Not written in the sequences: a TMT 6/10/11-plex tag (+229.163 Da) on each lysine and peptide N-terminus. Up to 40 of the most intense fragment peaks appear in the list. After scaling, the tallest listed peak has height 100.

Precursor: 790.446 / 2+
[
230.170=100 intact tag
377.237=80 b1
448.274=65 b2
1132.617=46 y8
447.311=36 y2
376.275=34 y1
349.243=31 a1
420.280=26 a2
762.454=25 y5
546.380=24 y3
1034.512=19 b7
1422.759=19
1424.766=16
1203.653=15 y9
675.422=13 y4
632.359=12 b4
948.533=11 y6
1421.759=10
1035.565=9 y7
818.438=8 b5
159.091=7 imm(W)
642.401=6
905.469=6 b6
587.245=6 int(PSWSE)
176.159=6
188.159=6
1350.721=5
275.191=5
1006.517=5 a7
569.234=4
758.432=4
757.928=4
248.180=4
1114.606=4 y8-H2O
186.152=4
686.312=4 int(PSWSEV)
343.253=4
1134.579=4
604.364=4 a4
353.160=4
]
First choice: FAPSWSEVAK
Confidence: 99%
Calculated monoisotopic mass: 1578.8812 Da
Share of listed intensity explained: 85%
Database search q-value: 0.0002
Stretches of unproven order: none

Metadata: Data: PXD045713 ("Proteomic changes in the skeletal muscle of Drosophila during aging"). The sample was prepared from Drosophila melanogaster. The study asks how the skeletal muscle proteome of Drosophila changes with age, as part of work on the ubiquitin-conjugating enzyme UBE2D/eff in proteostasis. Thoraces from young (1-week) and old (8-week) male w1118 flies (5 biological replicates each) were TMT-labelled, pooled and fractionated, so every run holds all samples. Experimental condition: run type: fraction series; strain: w1118; material: thorax (skeletal muscle), male; mixed conditions: age 1 week and 8 weeks; fraction: 5. The sample was digested using trypsin. The spectra come from Orbitrap Fusion, and fragmentation was by HCD.